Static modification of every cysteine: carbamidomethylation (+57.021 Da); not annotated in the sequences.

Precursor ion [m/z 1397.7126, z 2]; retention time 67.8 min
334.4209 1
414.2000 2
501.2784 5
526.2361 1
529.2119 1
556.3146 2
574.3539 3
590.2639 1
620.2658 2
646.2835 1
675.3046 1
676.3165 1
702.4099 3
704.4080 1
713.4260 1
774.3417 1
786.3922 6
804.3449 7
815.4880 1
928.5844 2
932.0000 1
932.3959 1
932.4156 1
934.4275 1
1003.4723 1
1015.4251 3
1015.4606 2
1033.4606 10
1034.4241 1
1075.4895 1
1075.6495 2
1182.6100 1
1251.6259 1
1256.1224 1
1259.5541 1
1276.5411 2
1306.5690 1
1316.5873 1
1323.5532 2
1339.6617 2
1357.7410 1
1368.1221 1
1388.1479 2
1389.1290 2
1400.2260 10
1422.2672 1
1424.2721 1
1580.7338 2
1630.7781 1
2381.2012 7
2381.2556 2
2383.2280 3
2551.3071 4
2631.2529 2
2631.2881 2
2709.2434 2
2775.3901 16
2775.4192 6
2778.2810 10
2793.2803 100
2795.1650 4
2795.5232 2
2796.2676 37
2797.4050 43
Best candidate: ENAVNFEQTPGQQFEFLIQNSLLK 90%
Monoisotopic mass: 2793.3974 Da; Matched intensity: 14%; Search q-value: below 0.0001; Protein match: Right-handed parallel beta-helix repeat-containing protein (D1632_18045, A0A3M7L648); Order not fixed by the main ion series: E1-N2, A3-V4, N5-F6, P10-E15, N20-K24
Ions assigned: 574.3539 [y5+], 702.4099 [y6+], 815.4880 [y7+], 928.5844 [y8+], 1075.6495 [y9+], 932.0000 [y16++], 2381.2012 [y20+], 2551.3071 [y22+], 414.2000 [b4+], 675.3046 [b6+], 804.3449 [b7+], 932.4156 [b8+], 1033.4606 [b9+], 1182.6100 [y20-NH3++], 1015.4606 [b9-H2O+], 2631.2881 [b23-NH3+]

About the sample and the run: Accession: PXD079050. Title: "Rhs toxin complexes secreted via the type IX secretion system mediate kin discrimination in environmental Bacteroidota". Source organism: Chryseobacterium nematophagum. Conditions of this sample: material: culture supernatant (secreted proteins); genotype: wild type; time: overnight culture; extract: TCA precipitation. Proteolysis was carried out with trypsin. These spectra were measured on timsTOF HT.